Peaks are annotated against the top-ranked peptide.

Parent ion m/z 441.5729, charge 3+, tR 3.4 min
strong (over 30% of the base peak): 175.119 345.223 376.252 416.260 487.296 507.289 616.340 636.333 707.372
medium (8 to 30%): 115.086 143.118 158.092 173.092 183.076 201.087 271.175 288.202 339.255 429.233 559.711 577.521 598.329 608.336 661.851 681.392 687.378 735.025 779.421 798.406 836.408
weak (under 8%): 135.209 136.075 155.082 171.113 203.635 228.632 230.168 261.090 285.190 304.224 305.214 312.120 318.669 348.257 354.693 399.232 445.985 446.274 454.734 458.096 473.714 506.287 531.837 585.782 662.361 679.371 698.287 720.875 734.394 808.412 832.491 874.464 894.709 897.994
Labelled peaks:
m/z 175.119: y1
m/z 288.202: y2
m/z 345.223: y3
m/z 416.260: y4
m/z 487.296: y5
m/z 616.340: y6
m/z 687.378: y7
m/z 376.252: b1
m/z 507.289: b2
m/z 636.333: b3
m/z 707.372: b4
m/z 836.408: b5
m/z 158.092: y1-NH3
m/z 271.175: y2-NH3
m/z 399.232: y4-NH3
m/z 598.329: y6-H2O
m/z 798.406: y8-H2O
m/z 348.257: a1
m/z 608.336: a3
m/z 679.371: a4
m/z 808.412: a5
m/z 661.851: precursor^2
m/z 143.118: int(GL-CO)
m/z 171.113: int(GL)
m/z 173.092: int(EA-CO)
m/z 183.076: int(EA-H2O)
m/z 201.087: int(EA)
m/z 261.090: int(ME)
m/z 305.214: intact tag
Potential peptides:
#1 (tmtpro)-AMEAEAAGLR - high, 99%
PTMs: a TMTpro tag on the N-terminus | Elemental formula: C49[13C]7H96N14[15N]2O18S | Calculated mass: 1321.6985 Da | Intensity explained: 79% | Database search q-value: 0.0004 | Neutral mass: 1321.697 Da

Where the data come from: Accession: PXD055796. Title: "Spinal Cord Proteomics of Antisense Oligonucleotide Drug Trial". The biological material was derived from Homo sapiens. Sample details: run type: fraction series; material: spinal cord tissue; extract: high-pH reversed-phase peptide fraction; fraction: 49. Enzymatic digestion was performed using trypsin. MS/MS on Orbitrap Astral, fragmentation by HCD.